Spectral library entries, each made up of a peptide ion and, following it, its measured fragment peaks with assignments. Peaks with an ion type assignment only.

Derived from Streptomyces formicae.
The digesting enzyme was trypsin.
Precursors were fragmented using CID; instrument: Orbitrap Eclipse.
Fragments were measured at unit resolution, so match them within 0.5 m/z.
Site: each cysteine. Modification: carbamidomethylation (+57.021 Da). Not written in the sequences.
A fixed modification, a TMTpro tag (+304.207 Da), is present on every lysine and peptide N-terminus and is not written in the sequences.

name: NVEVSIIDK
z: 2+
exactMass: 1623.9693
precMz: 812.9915
mzs: [419.20,451.32,518.33,566.32,647.32,679.42,718.31,746.45,792.53,803.88,833.52,879.50,880.48,928.45,946.59,978.57,1059.64,1107.63,1108.68,1174.68,1206.70]
intensities: [19,63,15,42,46,39,6,47,18,22,15,46,8,26,31,28,38,26,6,100,18]
label: ["b1+","y1+","b2+","y2+","b3+","y3+","a4+","b4+","y4+","prec-H2O++","b5+","y5+","y5+ M+1","b6-H2O+","b6+","y6+","b7+","y7+","y7+ M+1","b8+","y8+"]
Conf.: 99%

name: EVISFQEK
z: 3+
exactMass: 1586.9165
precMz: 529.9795
mzs: [354.69,358.20,428.25,431.84,440.73,451.32,452.29,471.75,504.77,568.86,569.33,580.35,581.30,646.40,647.37,691.37,708.41,715.46,733.43,734.39,880.47,881.51]
intensities: [26,10,23,91,18,100,11,20,26,6,78,89,14,51,10,7,20,20,44,11,28,9]
label: ["y3++","b4-H2O++","y4++","b5-H2O++","b5++","y1+","y1+ M+1","y5++","b6++","y7-H2O++","b7++","y2+","y2+ M+1","b3+","b3+ M+1","y3-NH3+","y3+","b4-H2O+","b4+","b4+ M+1","b5+","b5+ M+1"]
Conf.: 99%